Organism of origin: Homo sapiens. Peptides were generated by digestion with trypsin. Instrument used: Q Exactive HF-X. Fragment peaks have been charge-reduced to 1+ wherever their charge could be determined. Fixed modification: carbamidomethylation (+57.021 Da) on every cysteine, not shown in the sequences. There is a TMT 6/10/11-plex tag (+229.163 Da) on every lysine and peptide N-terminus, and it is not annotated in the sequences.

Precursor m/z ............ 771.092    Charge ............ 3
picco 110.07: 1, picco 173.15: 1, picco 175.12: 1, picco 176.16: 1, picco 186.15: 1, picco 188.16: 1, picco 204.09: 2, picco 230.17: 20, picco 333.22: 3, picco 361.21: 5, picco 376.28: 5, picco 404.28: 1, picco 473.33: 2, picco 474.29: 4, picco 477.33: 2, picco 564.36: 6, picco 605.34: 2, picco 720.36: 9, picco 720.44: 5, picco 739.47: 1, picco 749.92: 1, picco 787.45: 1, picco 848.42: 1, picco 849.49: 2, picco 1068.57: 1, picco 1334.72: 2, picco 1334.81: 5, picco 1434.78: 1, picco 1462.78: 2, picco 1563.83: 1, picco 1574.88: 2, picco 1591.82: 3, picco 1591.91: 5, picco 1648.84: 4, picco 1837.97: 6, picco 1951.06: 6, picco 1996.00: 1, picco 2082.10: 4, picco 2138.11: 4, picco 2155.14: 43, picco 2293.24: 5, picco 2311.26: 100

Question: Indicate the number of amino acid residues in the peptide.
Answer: The peptide has 14 residues.

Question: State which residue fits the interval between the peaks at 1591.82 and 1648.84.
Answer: Gap of 57.02 observed, consistent with residue mass 57.02 for glycine (G).

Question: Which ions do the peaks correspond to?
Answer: intact tag = 230.17 | a1 = 333.22 | b1 = 361.21 | y1 = 376.28 | b2 = 474.29 | y2 = 477.33 | y3 = 564.36 | b3 = 605.34 | b4 = 720.36 | y5 = 720.44 | y10-H2O++ = 787.45 | b5 = 848.42 | y6 = 849.49 | b7 = 1334.72 | y8 = 1334.81 | a8 = 1434.78 | b8 = 1462.78 | a9 = 1563.83 | y10-NH3 = 1574.88 | b9 = 1591.82 | y10 = 1591.91 | b10 = 1648.84 | y12 = 1837.97 | y13 = 1951.06 | parent = 2311.26

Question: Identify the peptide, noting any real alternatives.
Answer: MIMDQEKQEGVSTK 0.99

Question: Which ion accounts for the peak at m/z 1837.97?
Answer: The identity of the m/z 1837.97 peak is y12: the last 12 residues (MDQEKQEGVSTK), charge 1+.